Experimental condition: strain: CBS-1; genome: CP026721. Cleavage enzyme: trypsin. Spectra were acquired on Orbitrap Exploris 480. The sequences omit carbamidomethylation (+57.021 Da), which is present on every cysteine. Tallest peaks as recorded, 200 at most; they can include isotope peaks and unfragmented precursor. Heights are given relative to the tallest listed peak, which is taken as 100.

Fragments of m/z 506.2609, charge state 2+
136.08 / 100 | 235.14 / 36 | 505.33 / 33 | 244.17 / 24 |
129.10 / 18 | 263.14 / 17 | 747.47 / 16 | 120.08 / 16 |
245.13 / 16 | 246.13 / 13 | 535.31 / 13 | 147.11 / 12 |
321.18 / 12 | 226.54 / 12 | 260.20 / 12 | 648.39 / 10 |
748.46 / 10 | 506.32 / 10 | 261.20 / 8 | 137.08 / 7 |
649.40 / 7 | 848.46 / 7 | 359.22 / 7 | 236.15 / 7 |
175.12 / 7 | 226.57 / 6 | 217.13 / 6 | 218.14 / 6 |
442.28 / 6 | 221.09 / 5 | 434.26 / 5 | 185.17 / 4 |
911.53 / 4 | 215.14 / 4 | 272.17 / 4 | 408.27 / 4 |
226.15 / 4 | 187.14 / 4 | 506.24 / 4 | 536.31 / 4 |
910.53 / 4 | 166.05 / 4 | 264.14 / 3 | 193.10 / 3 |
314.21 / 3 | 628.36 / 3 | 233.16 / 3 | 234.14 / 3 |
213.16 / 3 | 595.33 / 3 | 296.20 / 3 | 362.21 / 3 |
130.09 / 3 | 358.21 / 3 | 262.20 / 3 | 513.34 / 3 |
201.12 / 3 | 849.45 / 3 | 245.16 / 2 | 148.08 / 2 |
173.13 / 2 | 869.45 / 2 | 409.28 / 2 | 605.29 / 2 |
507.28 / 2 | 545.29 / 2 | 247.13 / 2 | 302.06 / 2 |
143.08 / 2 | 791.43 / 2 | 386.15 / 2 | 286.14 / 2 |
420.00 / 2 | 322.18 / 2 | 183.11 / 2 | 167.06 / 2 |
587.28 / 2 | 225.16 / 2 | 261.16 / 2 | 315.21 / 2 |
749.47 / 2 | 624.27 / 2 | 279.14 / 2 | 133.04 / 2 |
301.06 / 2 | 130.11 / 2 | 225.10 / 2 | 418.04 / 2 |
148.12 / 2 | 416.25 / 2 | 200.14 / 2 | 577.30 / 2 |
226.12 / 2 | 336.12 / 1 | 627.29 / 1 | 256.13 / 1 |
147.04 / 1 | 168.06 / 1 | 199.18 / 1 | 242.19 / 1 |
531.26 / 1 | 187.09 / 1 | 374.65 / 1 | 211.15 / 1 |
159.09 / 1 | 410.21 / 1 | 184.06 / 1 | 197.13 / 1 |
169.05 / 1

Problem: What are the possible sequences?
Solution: YGYDLGVPK (prob. 99%)

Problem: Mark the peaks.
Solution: 129.10 (y1-H2O+); 130.09 (y1-NH3+); 130.11 (y1-H2O+ M+1); 136.08 (immonium Y); 137.08 (immonium Y M+1); 147.11 (y1+); 148.12 (y1+ M+1); 193.10 (a2+); 221.09 (b2+); 226.15 (y2-H2O+); 244.17 (y2+); 286.14 (internal DLG); 336.12 (internal GYD); 513.34 (y5+); 628.36 (y6+); 791.43 (y7+); 848.46 (y8+)
Probably co-isolated: VYVITISSK, charge 2, m/z 505.30; its peaks: 234.14 (y2+); 263.14 (b2+); 321.18 (y3+); 362.21 (b3+); 434.26 (y4+); 535.31 (y5+); 648.39 (y6+); 747.47 (y7+); 910.53 (y8+)